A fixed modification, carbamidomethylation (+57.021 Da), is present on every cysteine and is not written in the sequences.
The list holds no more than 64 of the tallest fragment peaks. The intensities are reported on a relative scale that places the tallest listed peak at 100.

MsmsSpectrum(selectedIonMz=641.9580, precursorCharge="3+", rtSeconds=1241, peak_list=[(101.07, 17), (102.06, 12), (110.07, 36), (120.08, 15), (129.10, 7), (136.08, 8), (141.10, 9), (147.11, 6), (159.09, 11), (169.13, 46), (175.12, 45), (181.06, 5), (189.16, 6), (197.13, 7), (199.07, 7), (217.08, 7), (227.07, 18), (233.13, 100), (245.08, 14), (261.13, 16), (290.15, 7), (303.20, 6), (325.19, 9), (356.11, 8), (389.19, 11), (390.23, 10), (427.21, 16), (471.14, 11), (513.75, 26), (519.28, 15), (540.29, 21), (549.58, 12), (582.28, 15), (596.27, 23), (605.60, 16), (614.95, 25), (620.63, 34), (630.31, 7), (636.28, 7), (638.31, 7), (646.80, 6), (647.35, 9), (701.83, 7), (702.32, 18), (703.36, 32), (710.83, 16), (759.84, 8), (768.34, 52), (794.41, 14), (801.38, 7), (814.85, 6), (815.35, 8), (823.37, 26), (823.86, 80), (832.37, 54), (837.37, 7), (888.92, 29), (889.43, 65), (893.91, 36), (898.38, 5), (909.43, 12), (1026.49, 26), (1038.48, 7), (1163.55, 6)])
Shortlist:
1. M[Oxidation]LQDQEHHWYLHDR (confidence 0.99)
Modifications: oxidation on M1
Molecular formula: C84H118N26O25S
Calculated mass: 1922.8482 Da
Precursor error: +2.1 ppm
Intensity explained: 68%
Backbone bonds with an ion: 13 of 13
Protein: Kallistatin (SERPINA4, P29622)
Location: 246-259
Residues the ladder does not order: none
Explained peaks: 175.12: y1, 290.15: y2, 427.21: y3, 540.29: y4, 703.36: y5, 889.43: y6, 1026.49: y7, 513.75: y7^2, 1163.55: y8, 582.28: y8^2, 646.80: y9^2, 710.83: y10^2, 768.34: y11^2, 832.37: y12^2, 888.92: y13^2, 261.13: b2, 389.19: b3, 898.38: b7, 701.83: y10-18^2, 702.32: y10-17^2, 759.84: y11-17^2, 823.37: y12-18^2, 823.86: y12-17^2, 197.13: b2-64, 325.19: b3-64, 233.13: a2, 620.63: parent-64^3, 636.28: parent-17^3, 101.07: Q immonium, 102.06: E immonium, 110.07: H immonium, 136.08: Y immonium, 159.09: W immonium

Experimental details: Sample: Homo sapiens. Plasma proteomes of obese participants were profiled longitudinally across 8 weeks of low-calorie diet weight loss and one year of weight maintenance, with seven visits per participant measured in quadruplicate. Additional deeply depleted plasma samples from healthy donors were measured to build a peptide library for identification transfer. Sample conditions: material: blood plasma. The method of fragmentation was HCD.